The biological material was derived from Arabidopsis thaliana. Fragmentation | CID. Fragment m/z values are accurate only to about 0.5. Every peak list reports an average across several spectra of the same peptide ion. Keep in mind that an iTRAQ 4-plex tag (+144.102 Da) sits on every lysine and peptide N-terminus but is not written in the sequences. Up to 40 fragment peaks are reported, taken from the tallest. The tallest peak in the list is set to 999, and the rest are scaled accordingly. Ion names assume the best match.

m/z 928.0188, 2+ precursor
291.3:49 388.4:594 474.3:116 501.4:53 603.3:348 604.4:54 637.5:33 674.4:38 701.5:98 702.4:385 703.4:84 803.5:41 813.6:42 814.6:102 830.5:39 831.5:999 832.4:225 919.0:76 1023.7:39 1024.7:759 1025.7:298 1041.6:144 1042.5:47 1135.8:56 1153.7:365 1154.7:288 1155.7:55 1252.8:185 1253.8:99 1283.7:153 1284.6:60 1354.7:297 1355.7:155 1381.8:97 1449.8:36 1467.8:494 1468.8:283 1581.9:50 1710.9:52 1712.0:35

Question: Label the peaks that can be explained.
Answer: y1 291.3, y2 388.4, b3 474.3, y3 501.4, b4 603.3, b4 isotope 604.4, a5 674.4, y5 701.5, b5 702.4, b5 isotope 703.4, a6 803.5, b6-H2O 813.6, y6 814.6, b6 831.5, b6 isotope 832.4, precursor-H2O 2+ 919.0, b8-H2O 1023.7, y8 1024.7, y8 isotope 1025.7, b8 1041.6, b8 isotope 1042.5, y9-H2O 1135.8, y9 1153.7, b9 1154.7, b9 isotope 1155.7, y10 1252.8, y10 isotope 1253.8, b10 1283.7, b10 isotope 1284.6, b11 1354.7, b11 isotope 1355.7, y11 1381.8, b12-H2O 1449.8, b12 1467.8, b12 isotope 1468.8, y13 1581.9

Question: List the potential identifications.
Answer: EAEEVEPILEALPK
Match confidence: 0.99
Not ruled out: none in contention